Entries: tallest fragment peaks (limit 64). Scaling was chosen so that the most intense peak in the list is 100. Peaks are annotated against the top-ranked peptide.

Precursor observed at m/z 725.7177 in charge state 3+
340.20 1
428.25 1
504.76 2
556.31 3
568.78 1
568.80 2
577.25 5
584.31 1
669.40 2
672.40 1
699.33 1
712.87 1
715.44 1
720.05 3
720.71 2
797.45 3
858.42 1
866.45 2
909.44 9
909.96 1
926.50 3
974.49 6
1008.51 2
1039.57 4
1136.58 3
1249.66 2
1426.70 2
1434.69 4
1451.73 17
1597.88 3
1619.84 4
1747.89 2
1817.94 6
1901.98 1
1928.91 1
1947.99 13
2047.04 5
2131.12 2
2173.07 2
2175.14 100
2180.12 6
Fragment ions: 428.25: b4, 504.76: y8 2+, 556.31: b5, 577.25: y5, 669.40: b6, 720.05: prec-NH3 3+, 797.45: b7, 909.44: y7, 909.96: y15 2+, 926.50: b8, 974.49: y16 2+, 1008.51: y8, 1039.57: b9, 1136.58: y9, 1249.66: y10, 1619.84: y13, 1747.89: y14, 1947.99: y16, 2047.04: y17, 2175.14: prec
ID: KVEAQLQELQVK[+57.0215]FSEGER, 70%

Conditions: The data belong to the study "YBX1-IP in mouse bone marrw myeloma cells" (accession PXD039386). Species: Mus musculus. Cell lysis, YBX1 immunoprecipitation, SDS-PAGE, in-gel reduction (DTT), alkylation (iodoacetamide) and trypsin digestion, peptide extraction with acetonitrile/formic acid; LC-MS/MS on Q Exactive HF. Sample details: material: bone marrow myeloma cells; treatment: immunoprecipitation with anti-YBX1 antibody; extract: YBX1 immunoprecipitate, in-gel trypsin digest. enzyme=trypsin. The instrument was Q Exactive HF, and the fragmentation method was CID.